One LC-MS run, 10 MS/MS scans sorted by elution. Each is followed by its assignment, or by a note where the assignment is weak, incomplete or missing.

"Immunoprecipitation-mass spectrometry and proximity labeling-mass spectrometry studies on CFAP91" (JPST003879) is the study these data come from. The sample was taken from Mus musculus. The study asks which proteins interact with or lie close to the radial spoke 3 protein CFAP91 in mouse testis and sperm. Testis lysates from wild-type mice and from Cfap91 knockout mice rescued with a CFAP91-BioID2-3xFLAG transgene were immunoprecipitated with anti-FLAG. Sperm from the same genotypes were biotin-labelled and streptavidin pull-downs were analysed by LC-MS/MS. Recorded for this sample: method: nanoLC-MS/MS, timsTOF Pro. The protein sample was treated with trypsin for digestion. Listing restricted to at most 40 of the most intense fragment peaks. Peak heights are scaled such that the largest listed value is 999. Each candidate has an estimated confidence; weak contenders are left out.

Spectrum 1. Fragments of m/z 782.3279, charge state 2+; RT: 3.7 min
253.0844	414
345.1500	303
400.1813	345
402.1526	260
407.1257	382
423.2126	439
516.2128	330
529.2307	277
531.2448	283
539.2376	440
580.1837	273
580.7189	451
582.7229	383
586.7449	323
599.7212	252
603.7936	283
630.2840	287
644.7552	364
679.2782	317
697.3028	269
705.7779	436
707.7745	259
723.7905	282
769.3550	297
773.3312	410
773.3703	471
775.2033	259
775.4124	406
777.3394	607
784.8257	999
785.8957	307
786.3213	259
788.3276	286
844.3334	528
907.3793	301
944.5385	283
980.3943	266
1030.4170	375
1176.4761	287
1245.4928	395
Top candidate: GREE[Carbamidomethyl]EEGWEEEK
ID confidence: 10%
Also possible: GRE[Carbamidomethyl]EEEGWEEEK (10%); [Carbamidomethyl]-GREEEEGWEEEK (10%)
Labelled peaks for the leading candidate:
b4: 529.23
b10^2+: 644.76
precursor-18^2+: 773.33
y6: 777.34
b7: 844.33
b8: 1030.42

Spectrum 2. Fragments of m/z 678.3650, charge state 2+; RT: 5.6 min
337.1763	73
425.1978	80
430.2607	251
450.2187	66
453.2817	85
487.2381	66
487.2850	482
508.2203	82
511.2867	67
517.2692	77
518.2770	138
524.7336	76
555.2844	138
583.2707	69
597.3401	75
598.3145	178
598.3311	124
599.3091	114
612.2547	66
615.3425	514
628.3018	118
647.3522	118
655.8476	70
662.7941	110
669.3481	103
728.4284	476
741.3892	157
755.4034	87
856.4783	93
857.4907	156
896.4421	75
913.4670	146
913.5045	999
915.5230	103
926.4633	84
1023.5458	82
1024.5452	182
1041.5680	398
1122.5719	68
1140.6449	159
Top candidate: [Carbamidomethyl]-GTVQGQLQGPVSK
ID confidence: 70%
Labelled peaks:
y4: 430.26
y5: 487.29
y6-18: 597.34
y6-17: 598.31
y6: 615.34
b6: 628.30
precursor-18^2+: 669.35
y7: 728.43
b7: 741.39
y8: 856.48
y9: 913.50
b9: 926.46
y10-18: 1023.55
y10-17: 1024.55
y10: 1041.57
b11: 1122.57
y11: 1140.64

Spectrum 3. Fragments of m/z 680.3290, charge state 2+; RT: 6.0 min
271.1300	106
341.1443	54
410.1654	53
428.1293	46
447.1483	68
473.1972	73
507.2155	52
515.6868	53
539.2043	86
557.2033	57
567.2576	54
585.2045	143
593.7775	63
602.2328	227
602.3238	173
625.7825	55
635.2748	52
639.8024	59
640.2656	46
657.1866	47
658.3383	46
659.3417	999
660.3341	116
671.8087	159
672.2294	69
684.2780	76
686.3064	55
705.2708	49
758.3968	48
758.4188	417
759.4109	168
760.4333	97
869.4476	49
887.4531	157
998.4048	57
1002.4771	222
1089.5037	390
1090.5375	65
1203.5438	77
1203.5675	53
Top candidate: [Carbamidomethyl]-VNSDEVGGEALGR
ID confidence: 85%
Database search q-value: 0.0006
Labelled peaks:
b3-17: 341.14
b4: 473.20
b5-17: 585.20
y12-17^2+: 593.78
b5: 602.23
y6: 602.32
y7: 659.34
precursor-17^2+: 671.81
b6-17: 684.28
y8: 758.42
y9-18: 869.45
y9: 887.45
b10-17: 998.40
y10: 1002.48
y11: 1089.50
y12: 1203.57

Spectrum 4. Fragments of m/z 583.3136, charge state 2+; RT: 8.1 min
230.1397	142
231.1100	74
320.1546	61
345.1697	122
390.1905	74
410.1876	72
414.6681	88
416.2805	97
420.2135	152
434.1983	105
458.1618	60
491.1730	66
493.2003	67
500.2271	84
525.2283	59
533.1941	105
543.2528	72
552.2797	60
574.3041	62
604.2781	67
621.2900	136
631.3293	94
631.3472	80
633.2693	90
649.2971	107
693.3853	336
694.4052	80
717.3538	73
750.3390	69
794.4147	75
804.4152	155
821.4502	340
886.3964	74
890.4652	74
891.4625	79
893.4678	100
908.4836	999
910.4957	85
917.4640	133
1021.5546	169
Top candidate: [Carbamidomethyl]-SLSQNYGVLK
ID confidence: 85%
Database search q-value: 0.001
From protein: Peroxiredoxin-2 (Prdx2, Q61171)
Labelled peaks:
b3: 345.17
y4: 416.28
internal NYGV: 434.20
internal SQNY: 493.20
precursor-18^2+: 574.30
y6: 693.39
b6: 750.34
y7-17: 804.42
y7: 821.45
y8-18: 890.47
y8-17: 891.46
y8: 908.48
y9: 1021.55

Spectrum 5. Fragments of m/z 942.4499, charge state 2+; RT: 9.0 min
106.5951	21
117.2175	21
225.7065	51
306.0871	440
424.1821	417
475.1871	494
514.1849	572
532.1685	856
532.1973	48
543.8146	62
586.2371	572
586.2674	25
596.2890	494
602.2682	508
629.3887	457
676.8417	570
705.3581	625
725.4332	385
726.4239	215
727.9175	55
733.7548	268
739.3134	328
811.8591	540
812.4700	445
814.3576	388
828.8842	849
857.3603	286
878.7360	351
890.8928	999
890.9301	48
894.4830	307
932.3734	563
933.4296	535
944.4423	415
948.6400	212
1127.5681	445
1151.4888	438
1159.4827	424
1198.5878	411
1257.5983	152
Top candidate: no confident match

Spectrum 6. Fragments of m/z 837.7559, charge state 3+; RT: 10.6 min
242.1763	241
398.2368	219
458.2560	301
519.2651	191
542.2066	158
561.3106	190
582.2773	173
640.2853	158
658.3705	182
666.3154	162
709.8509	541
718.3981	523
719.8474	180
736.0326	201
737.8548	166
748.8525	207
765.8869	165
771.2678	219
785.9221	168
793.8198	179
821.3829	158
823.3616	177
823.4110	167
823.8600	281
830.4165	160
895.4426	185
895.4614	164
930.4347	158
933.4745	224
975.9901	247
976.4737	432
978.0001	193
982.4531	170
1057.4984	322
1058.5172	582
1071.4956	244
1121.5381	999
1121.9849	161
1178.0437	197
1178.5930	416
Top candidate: [Carbamidomethyl]-VLQYYQESEKPEELGSVTVQK
ID confidence: 30%
Labelled peaks:
b3: 398.24
y4-17: 458.26
b4: 561.31
y7: 718.40
y14^2+: 765.89
y15^2+: 830.42
y17^2+: 975.99
y18^2+: 1057.50
y19^2+: 1121.54

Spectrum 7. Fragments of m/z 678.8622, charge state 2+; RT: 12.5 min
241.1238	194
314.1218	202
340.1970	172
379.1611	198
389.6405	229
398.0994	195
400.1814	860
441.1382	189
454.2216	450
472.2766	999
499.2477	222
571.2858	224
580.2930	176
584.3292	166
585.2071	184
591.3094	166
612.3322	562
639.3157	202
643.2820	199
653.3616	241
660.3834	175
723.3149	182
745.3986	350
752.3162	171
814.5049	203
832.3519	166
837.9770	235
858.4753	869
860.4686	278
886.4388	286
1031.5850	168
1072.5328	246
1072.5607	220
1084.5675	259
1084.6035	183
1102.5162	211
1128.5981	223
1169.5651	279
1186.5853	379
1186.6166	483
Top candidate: [Carbamidomethyl]-INDVIC[Carbamidomethyl]LPVEK
ID confidence: 90%
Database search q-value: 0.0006
From protein: BBSome complex member BBS7 (Bbs7, Q8K2G4)
Labelled peaks:
b3: 400.18
y4: 472.28
b4: 499.25
b5: 612.33
y6: 745.40
y7: 858.48
y9: 1072.56
y10-17: 1169.57
y10: 1186.62

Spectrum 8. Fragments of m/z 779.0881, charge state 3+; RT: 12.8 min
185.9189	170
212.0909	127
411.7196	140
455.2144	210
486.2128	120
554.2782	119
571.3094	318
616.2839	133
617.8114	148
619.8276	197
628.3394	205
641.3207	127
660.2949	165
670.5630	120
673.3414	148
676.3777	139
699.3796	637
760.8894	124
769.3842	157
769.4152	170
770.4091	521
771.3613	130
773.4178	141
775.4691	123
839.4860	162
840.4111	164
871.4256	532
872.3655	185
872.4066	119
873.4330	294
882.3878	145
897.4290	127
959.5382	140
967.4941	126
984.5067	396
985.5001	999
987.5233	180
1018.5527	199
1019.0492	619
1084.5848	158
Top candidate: [Carbamidomethyl]-IETQEEKPLLLINEEQVPR
ID confidence: 25%
Also possible: IE[Carbamidomethyl]TQEEKPLLLINEEQVPR (10%)
Labelled peaks for the leading candidate:
b9-18^2+: 554.28
b10^2+: 619.83
y5: 628.34
b11^2+: 676.38
precursor-17^3+: 773.42
y14^2+: 839.49
y7: 871.43
b7-18: 897.43
y8-17: 967.49
y8: 984.51
y17^2+: 1018.55

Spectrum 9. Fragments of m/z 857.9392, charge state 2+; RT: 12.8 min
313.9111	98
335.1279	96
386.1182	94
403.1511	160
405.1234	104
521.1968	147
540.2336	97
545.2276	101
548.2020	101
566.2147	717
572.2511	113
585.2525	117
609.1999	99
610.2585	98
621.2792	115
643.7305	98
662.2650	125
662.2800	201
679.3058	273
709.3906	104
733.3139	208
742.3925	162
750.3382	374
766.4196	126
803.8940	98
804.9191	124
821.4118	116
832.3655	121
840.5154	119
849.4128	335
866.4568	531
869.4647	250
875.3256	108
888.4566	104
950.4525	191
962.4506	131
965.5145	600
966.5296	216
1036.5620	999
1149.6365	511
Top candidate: [Carbamidomethyl]-SSGNYLAVTGADYIVK
ID confidence: 35%
Labelled peaks:
b4: 403.15
b5-18: 548.20
b5: 566.21
b6-17: 662.28
b6: 679.31
b7-17: 733.31
y14^2+: 742.39
b7: 750.34
a8: 821.41
b8-17: 832.37
b8: 849.41
y8: 866.46
b9: 950.45
y9: 965.51
y10: 1036.56
y11: 1149.64

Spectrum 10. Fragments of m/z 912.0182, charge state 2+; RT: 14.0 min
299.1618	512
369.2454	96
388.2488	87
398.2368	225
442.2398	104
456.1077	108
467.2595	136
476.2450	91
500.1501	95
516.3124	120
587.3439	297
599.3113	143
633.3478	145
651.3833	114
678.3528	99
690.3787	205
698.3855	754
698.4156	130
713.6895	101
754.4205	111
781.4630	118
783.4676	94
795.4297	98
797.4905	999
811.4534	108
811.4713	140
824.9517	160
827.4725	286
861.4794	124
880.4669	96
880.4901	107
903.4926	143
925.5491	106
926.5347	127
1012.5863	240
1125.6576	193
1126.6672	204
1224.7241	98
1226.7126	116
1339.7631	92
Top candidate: [Carbamidomethyl]-LQVSNVLSQPLAQAAVK
ID confidence: 75%
Labelled peaks:
y4: 388.25
b3: 398.24
b4-18: 467.26
y5: 516.31
y6: 587.34
b5: 599.31
b6: 698.39
y15-17^2+: 754.42
a7: 783.47
y8: 797.49
b7: 811.47
b8-18: 880.49
precursor-17^2+: 903.49
y9: 925.55
y10: 1012.59
y11: 1125.66
y11 isotope: 1126.67
y12: 1224.72